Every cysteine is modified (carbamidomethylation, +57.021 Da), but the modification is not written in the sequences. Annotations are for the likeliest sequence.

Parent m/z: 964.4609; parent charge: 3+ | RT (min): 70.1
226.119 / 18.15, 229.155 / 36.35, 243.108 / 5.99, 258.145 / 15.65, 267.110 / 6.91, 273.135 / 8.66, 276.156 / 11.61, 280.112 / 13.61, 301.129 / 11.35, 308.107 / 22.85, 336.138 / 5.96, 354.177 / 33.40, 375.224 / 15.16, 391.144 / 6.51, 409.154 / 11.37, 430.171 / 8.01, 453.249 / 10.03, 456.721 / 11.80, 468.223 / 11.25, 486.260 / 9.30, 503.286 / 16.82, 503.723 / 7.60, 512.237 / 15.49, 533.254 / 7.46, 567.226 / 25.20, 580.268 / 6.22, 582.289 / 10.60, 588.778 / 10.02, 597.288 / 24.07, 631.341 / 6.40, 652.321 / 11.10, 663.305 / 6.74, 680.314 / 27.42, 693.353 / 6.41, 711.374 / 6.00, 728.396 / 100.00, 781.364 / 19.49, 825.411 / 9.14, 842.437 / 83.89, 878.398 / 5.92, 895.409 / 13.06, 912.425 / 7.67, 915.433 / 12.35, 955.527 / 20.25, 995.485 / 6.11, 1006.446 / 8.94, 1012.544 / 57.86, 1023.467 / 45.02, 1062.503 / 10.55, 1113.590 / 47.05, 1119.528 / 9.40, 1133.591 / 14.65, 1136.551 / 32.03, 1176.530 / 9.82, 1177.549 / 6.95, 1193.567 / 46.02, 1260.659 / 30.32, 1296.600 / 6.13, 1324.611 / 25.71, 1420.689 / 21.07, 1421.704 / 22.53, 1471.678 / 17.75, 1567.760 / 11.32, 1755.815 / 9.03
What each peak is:
ion	m/z
y2	276.16
y3	375.22
y4	503.29
y5	631.34
y6	728.40
y7	842.44
y8	955.53
y9	1012.54
y10	1113.59
y11	1260.66
y12	1420.69
y13	1567.76
y15	1755.82
b2	301.13
b3	430.17
b4	567.23
b5	680.31
b6	781.36
b7	895.41
b8	1023.47
b8 2+	512.24
b9	1136.55
b10	1193.57
b10 2+	597.29
b11	1324.61
b12	1471.68
y2-H2O	258.15
y4-NH3	486.26
y6-NH3	711.37
y7-NH3	825.41
b8-NH3	1006.45
b8-NH3 2+	503.72
b9-NH3	1119.53
b10-NH3 2+	588.78
a2	273.14
a5	652.32
int(PQ)	226.12
int(NQ)	243.11
int(EH)	267.11
int(FC-CO)	280.11
int(FC)	308.11
int(GMF)	336.14
int(PQQ)	354.18
int(CFT-H2O)	391.14
int(CFT)	409.15
int(INPQ)	453.25
int(NPQQ)	468.22
int(PQQVE)	582.29
y12 isotope	1421.70
What it could be:
#1 NWEHITNQIGMFCFTGINPQQVEK (confidence 99%)
Mods: only the fixed ones
Chemical formula: C128H191N35O38S2
Precursor mass error: +2.7 ppm
Share of listed intensity explained: 87%
Backbone bonds with an ion: 21 of 23
Precursor neutral mass: 2890.361 Da
Order taken from the database: N1-W2, E23-K24

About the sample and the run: Proteolytic enzyme: trypsin. Acquired with HCD fragmentation.